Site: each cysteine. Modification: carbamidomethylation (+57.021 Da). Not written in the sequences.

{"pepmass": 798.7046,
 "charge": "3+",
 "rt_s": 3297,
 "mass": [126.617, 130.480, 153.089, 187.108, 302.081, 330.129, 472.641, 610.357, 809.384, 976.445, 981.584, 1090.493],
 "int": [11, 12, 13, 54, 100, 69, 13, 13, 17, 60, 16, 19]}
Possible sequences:
1. DVDIGVNDHGANSYKEGEVYGR 60%
Ion assignments:
a2: 187.108
b3: 330.129
y7: 809.384
y18 2+: 976.445
y20 2+: 1090.493

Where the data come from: Sample organism: Arabidopsis thaliana. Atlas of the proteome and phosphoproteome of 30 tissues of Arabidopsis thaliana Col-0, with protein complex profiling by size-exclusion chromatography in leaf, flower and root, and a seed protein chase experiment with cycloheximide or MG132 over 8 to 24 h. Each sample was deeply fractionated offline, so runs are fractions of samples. Recorded for this sample: strain: Columbia-0; genotype: wild type. Protein cleavage by trypsin. Spectra from Q Exactive HF, fragmentation method HCD.